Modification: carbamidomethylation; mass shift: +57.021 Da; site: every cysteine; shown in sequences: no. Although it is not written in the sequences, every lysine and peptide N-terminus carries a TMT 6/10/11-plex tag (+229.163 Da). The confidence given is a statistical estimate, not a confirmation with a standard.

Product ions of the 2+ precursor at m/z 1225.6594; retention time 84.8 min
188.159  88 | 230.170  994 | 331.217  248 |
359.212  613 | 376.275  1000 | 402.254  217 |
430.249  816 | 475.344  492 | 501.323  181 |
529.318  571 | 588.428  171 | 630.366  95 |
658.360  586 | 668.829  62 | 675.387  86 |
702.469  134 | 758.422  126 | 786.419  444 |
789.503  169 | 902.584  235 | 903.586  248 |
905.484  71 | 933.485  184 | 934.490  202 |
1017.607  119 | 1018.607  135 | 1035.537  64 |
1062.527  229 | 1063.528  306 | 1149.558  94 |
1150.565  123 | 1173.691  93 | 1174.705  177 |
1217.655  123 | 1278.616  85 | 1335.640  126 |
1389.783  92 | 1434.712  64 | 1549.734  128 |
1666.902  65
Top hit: EAVEQFESQGVDLSNIVK - 99%
Mods: only the fixed ones
Chemical formula: C102[13C]8H178N24[15N]2O36
Monoisotopic mass: 2449.3106 Da
Precursor mass error: -2.6 ppm
Explained intensity: 85%
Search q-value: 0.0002
Observed mass: 2449.304 Da
Stretches of unproven order: G10-V11
Identified fragments: [(376.275, "y(1)"), (230.170, "intact tag"), (430.249, "b(2)"), (359.212, "b(1)"), (658.360, "b(4)"), (529.318, "b(3)"), (475.344, "y(2)"), (786.419, "b(5)"), (903.586, "y(6) iso1"), (331.217, "a(1)"), (902.584, "y(6)"), (1062.527, "b(7)"), (402.254, "a(2)"), (934.490, "b(6) iso1"), (933.485, "b(6)"), (501.323, "a(3)"), (588.428, "y(3)"), (789.503, "y(5)"), (1018.607, "y(7) iso1"), (702.469, "y(4)"), (758.422, "a(5)"), (1150.565, "b(8) iso1"), (1017.607, "y(7)"), (630.366, "a(4)"), (1149.558, "b(8)"), (1173.691, "y(9)")]

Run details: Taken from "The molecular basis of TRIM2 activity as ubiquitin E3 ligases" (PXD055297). Organisms in this study: Homo sapiens and Mus musculus. Conditions of this sample: method: TMT isobaric labelling, high pH reversed-phase fractionation, nanoLC-MS/MS DDA; fraction: fraction 10. The protease used was trypsin. The data were collected using HCD fragmentation.